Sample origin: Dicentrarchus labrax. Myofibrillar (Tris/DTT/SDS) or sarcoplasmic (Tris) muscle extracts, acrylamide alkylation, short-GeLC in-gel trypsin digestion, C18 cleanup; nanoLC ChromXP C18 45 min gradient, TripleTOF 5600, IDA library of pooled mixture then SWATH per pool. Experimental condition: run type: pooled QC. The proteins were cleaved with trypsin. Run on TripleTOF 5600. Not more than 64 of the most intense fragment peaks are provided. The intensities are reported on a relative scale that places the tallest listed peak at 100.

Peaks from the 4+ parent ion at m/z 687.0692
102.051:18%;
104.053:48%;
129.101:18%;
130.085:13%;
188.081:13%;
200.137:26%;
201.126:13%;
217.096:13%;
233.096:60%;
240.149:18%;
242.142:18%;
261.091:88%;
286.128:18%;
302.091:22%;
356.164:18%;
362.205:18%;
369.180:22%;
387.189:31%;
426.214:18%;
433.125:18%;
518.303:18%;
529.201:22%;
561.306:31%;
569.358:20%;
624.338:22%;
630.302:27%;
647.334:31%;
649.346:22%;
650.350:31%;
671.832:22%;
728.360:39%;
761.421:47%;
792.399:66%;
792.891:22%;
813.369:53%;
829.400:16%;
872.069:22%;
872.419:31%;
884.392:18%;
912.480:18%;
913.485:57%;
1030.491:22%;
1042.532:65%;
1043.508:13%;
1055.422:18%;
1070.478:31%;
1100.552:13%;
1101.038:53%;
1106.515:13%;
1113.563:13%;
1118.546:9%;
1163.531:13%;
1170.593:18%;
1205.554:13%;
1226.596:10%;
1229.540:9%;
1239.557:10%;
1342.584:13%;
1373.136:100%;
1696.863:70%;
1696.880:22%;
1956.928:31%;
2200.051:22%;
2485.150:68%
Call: MEGDLNEMEIQLSHANRQASESQK
Probability: 90%
Modified residues: none | Elemental formula: C110H181N35O43S2 | Theoretical neutral mass: 2744.2494 Da | Precursor mass error: -0.6 ppm | Bond coverage: 11 of 23 | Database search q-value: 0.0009 | Measured neutral mass: 2744.248 Da | Order not fixed by the main ion series: G3-L5, M8-E9, S13-H14, A15-E21, S22-K24
Assigned peaks:
104.05 imm. M
129.10 y1-H2O
130.09 y1-NH3
233.10 a2
261.09 b2
362.21 y3
671.83 y12++
728.36 y13++
792.40 y14++
872.07 y23+++
1030.49 y9-NH3
1043.51 y18++
1100.55 y10-H2O
1118.55 y10
1205.55 y21-H2O++
1373.14 prec++
1696.88 y15
1956.93 y17
2200.05 y19
2485.15 y22